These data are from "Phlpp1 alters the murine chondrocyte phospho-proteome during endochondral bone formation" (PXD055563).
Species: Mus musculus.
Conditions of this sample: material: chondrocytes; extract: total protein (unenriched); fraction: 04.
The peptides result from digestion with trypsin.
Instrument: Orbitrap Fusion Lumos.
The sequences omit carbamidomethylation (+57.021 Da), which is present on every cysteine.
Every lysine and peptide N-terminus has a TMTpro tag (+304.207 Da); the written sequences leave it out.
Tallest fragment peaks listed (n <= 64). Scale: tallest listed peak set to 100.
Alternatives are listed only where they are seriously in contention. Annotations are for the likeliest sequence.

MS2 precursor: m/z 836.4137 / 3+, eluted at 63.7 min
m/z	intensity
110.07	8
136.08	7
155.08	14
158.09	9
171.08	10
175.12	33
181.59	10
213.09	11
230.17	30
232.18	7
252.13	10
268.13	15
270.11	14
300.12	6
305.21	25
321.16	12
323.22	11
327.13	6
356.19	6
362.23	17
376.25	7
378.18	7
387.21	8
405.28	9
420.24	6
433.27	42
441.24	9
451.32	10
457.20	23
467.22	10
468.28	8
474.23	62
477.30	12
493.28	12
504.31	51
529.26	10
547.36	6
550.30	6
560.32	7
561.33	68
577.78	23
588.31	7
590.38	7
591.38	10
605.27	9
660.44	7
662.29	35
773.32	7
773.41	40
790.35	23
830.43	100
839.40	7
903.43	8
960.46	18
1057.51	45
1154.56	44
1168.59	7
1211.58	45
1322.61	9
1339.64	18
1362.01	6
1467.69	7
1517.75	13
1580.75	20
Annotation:
155.08: internal-GP
158.09: y1-NH3
171.08: internal-P(+15.99)G
175.12: y1
213.09: internal-PD
252.13: internal-GPP
268.13: internal-GPP(+15.99)
270.11: internal-GPD
300.12: internal-P(+15.99)GE
305.21: cleaved tag
327.13: internal-GPDG
356.19: internal-GLQG
362.23: b1
405.28: a2
433.27: b2
457.20: y4-NH3
467.22: internal-PP(+15.99)GAQ
474.23: y4
493.28: internal-PPGLQ
504.31: b3
529.26: y10++
550.30: internal-PPGLQG
561.33: b4
577.78: y11++
605.27: y5
662.29: y6
773.32: y7-NH3
773.41: b6
790.35: y7
830.43: b7
839.40: y17++
903.43: y8
960.46: y9
1057.51: y10
1154.56: y11
1168.59: b11
1211.58: y12
1322.61: y13-NH3
1339.64: y13
1467.69: y15
1580.75: y16
Match: GAAGPDGPP(+15.99)GAQGPPGLQGMP(+15.99)GER, probability 75%